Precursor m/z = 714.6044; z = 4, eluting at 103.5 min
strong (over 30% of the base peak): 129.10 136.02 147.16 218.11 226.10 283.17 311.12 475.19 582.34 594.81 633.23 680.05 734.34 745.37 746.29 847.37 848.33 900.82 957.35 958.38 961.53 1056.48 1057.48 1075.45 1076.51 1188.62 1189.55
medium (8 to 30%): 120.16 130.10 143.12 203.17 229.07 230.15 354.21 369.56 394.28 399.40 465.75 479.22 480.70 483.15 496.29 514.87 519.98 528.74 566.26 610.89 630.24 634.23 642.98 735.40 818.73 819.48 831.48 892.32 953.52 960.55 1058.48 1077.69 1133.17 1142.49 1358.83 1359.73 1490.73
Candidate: SSDNAPQKEVYFMGLIDILTHYDAK, 0.99
Elemental formula: C128H195N31O41S; Calculated mass: 2854.3847 Da; Precursor neutral mass: 2854.388 Da; Order not fixed by the main ion series: S1-A5, Q7-E9, Y11-F12, G14-L15, Y22-D23
Peak identities:
| m/z | ion |
|---|---|
| 120.16 | Imm-F |
| 129.10 | y1-H2O+ |
| 136.02 | Imm-Y |
| 147.16 | y1+ |
| 218.11 | y2+ |
| 475.19 | b5+ |
| 479.22 | y4-NH3+ or b9++ |
| 480.70 | y8++ |
| 496.29 | y4+ |
| 528.74 | b10++ |
| 633.23 | y5+ |
| 634.23 | y5+ iso1 |
| 680.05 | y12++ |
| 734.34 | y6+ |
| 735.40 | y6+ iso1 |
| 745.37 | y13++ |
| 847.37 | y7+ |
| 900.82 | y15++ |
| 957.35 | b9+ |
| 960.55 | y8+ |
| 1056.48 | b10+ |
| 1057.48 | b10+ iso1 |
| 1075.45 | y9+ |
| 1076.51 | y9+ iso1 |
| 1142.49 | y19++ |
| 1188.62 | y10+ |
| 1358.83 | y12+ |

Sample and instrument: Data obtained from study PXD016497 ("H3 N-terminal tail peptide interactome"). The sample was obtained from Xenopus laevis. Sample details: material: egg extract; extract: biotinylated H3.3 N-terminal tail peptide pull-down, streptavidin beads. Proteolytic enzyme: trypsin. Setup: Orbitrap Fusion, HCD. Fragment m/z values are accurate only to about 0.5.